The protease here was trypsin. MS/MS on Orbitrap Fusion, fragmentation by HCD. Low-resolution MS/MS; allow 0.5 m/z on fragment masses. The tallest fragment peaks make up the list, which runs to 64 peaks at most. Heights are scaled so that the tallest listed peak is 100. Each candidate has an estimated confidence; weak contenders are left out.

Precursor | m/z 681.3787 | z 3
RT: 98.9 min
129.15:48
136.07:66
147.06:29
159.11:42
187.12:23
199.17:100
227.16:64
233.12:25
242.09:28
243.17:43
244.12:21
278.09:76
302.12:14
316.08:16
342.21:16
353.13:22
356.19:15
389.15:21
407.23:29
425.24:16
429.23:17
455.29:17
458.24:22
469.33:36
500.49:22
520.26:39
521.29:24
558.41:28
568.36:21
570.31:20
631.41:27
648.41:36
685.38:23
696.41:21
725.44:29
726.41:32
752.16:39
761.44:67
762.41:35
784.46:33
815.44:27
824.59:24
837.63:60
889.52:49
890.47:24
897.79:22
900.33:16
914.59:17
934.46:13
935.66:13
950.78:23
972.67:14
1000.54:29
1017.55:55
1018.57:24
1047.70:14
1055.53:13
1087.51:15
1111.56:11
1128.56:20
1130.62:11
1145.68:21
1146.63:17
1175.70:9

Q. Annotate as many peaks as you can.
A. y_1-H2O 129.15; y_1 147.06; a_2 199.17; b_2 227.16; y_2 278.09; y_3-H2O 389.15; y_3 407.23; b_4 469.33; y_4 520.26; b_5 568.36; y_5 648.41; y_11-H2O^2 685.38; y_6 761.44; y_6+i 762.41; b_7 784.46; y_7 889.52; y_7+i 890.47; y_8-NH3 1000.54; y_8 1017.55; y_8+i 1018.57; y_9-NH3 1128.56; y_9 1145.68; y_9+i 1146.63

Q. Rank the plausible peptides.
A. LILEVSELQQQLQLEMK - secure, 99%

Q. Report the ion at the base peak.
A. Peak m/z 199.17 -> a_2: the first 2 residues (LI), charge 1+, minus CO.

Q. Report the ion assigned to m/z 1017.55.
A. m/z 1017.55, ion y_8, the last 8 residues (QQLQLEMK), charge 1+.

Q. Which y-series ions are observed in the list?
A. y1, y2, y3, y4, y5, y6, y7, y8 and y9.

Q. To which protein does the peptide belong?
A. Cingulin-like protein 1 (Cgnl1, Q6AW69), residues 615 to 631.